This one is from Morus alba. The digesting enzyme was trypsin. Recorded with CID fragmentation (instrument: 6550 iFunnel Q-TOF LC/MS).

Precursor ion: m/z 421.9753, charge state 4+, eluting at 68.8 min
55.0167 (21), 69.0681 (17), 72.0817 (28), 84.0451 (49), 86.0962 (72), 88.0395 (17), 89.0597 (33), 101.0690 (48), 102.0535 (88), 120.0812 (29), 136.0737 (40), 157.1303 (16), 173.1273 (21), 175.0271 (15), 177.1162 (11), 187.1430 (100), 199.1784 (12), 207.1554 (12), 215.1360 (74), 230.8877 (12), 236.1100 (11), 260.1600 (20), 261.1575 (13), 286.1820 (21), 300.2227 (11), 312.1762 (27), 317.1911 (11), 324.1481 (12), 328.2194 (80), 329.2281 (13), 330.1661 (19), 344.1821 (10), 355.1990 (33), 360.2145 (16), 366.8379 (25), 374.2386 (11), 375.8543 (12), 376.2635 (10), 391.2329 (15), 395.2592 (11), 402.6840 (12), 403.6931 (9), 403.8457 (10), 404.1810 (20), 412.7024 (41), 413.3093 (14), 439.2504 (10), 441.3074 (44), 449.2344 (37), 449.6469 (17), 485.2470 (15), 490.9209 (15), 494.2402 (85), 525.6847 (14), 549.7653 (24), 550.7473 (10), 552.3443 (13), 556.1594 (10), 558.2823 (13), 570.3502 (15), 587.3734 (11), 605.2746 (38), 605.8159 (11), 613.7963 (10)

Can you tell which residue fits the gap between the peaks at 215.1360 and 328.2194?
Difference 113.0834, in line with leucine or isoleucine (L/I) (residue mass 113.0841).

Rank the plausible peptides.
TLLLEQYDFLHHR
Chance of being right: 0.99

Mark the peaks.
187.1430	a2
102.0535	imm. E
494.2402	y7^2+
328.2194	b3
215.1360	b2
86.0962	imm. L/I
84.0451	imm. E-H2O
441.3074	b4
136.0737	imm. Y
449.2344	y3
355.1990	y5^2+
120.0812	imm. F
312.1762	y2
549.7653	y8-NH3^2+
88.0395	imm. D
485.2470	y7-H2O^2+
570.3502	b5
490.9209	y11^3+
413.3093	a4
261.1575	int FL
552.3443	b5-H2O
558.2823	y8^2+
300.2227	a3
613.7963	y9-H2O^2+